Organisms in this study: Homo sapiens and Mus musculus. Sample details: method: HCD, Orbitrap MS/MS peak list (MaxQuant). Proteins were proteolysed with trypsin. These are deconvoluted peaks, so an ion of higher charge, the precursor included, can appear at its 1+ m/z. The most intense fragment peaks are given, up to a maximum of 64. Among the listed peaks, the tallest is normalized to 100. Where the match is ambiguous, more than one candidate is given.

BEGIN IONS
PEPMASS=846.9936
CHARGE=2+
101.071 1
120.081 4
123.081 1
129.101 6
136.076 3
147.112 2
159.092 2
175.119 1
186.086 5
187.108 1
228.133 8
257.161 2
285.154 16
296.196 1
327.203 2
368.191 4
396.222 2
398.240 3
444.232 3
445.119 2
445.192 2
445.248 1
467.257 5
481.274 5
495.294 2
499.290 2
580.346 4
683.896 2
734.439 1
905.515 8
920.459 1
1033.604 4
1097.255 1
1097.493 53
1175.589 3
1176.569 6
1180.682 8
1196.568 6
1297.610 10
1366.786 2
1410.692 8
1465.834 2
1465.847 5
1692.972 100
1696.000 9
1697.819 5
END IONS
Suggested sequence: VQVSVFKGQVYILGR
P(correct): 90%
Molecular formula: C79H129N21O20 | From protein: Argininosuccinate synthase (Ass1, P16460) | Organism: Mus musculus | Neutral mass: 1691.973 Da
Explained peaks:
mz,ion
101.071,imm(Q)
120.081,imm(F)
136.076,imm(Y)
175.119,y1
228.133,b2
327.203,b3
396.222,b4-H2O
495.294,b5-H2O
683.896,y12(2+)
905.515,y8
1033.604,y9
1180.682,y10
1366.786,y12
1465.847,y13
1692.972,p